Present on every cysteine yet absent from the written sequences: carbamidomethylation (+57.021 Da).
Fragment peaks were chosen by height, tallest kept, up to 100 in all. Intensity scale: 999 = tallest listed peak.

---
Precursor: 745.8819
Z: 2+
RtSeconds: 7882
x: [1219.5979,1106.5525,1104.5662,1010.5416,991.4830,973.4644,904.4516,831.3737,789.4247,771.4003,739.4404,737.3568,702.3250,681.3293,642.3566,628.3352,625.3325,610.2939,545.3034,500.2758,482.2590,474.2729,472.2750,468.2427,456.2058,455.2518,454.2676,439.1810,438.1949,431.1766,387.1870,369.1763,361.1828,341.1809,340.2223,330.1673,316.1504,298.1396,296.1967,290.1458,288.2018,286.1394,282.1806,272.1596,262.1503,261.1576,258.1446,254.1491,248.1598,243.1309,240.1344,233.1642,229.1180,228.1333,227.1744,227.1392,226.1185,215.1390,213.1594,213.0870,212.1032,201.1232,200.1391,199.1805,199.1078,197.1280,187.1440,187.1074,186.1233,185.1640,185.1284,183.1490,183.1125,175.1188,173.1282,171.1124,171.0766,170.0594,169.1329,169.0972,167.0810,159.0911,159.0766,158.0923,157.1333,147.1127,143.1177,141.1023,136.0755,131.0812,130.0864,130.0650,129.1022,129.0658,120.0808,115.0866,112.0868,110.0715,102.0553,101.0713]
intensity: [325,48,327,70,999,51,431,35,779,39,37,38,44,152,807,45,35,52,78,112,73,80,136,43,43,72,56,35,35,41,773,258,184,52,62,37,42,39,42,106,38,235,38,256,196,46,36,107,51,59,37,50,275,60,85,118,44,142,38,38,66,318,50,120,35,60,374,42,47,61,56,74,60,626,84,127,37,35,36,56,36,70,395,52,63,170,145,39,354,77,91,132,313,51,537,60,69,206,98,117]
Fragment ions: y1 = 175.12, y2 = 290.15, y3 = 361.18, y5 = 545.30, y6 = 642.36, y7 = 789.42, y8 = 904.45, y9 = 991.48, y10 = 1104.57, y11 = 1219.60, b2 = 159.08, b3 = 272.16, b4 = 387.19, b5 = 500.28, b7 = 702.33, y1-NH3 = 158.09, y6-NH3 = 625.33, y9-H2O = 973.46, b3-H2O = 254.15, b4-H2O = 369.18, b5-H2O = 482.26, a2 = 131.08, a5 = 472.28, precursor-NH3²⁺ = 737.36, internal PA-CO = 141.10, internal GL-CO = 143.12, internal AL-CO = 157.13, internal PA = 169.10, internal GL = 171.11, internal LS-CO = 173.13, internal LS-H2O = 183.11, internal AL = 185.13, internal LS = 201.12, internal LD = 229.12, internal PAL = 282.18, internal GLD = 286.14, internal DLS-H2O = 298.14, internal DLS = 316.15, internal DLSD = 431.18, internal PALAD = 468.24, immonium R-NH3 = 112.09, immonium F = 120.08
Putative peptide: TGLDLSDFPALADR - near certain
PTMs: none; Molecular formula: C65H103N17O23; Theoretical neutral mass: 1489.7413 Da; Precursor error: +5.3 ppm; Share of listed intensity explained: 66%; Protein's organism: Homo sapiens; Observed mass: 1489.749 Da; Order taken from the database: T1-G2, A10-L11

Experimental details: The sample comes from Homo sapiens. Sample details: strain: primary erythroid progenitor (CFU-E) cells; material: whole cell lysate; clinical group: healthy donor; treatment: unstimulated, growth factor deprived; method: label-free LC-MS/MS, Q Exactive. Fragmentation method: HCD.